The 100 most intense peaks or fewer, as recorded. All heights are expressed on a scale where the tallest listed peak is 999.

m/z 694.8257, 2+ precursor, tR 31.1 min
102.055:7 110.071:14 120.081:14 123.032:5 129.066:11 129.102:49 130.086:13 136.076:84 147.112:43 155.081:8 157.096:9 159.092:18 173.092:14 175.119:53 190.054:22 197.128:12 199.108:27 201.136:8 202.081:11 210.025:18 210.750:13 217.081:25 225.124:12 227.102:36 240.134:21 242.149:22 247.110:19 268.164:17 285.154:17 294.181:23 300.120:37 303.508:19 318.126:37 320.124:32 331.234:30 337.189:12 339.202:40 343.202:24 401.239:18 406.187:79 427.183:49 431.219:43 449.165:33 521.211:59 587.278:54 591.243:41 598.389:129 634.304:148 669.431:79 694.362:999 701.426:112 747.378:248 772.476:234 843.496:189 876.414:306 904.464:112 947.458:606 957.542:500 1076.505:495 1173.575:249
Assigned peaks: 175.119 (y1 +R); 406.187 (y3 +AC[Carbamidomethyl]); 521.211 (y4 +D); 634.304 (y5 +L); 747.378 (y6 +L); 876.414 (y7 +E); 947.458 (y8 +A); 1076.505 (y9 +E); 1173.575 (y10 +P); 587.278 (y10 2+); 129.066 (b2 +AG); 318.126 (y2-NH3); 199.108 (internal PE-CO); 227.102 (internal PE); 427.183 (internal PEAE); 102.055 (imm. E)
Assignment: AGSPEAELLDAC[Carbamidomethyl]R
Conf.: 99%
Could also be: none
Modifications: carbamidomethylation on C12 | Chemical formula: C56H93N17O22S | Precursor error: -2.4 ppm | Intensity explained: 44% | Bond coverage: 10 of 12 | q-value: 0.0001 | Protein: coproporphyrinogen oxidase (Cpx1, Q9S7V1) | Protein positions: 347-359 | Species: Chlamydomonas reinhardtii | Measured neutral mass: 1387.637 Da | Order not shown by the fragments: A1-G2, A11-C12

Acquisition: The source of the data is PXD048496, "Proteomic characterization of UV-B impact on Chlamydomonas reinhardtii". Sample from Chlamydomonas reinhardtii. Sample details: material: cells, membrane-enriched pellet; treatment: control (UV-B blocked); time: 16 h; medium: High Salt Medium. Protease used: trypsin. The instrument used was Q Exactive HF.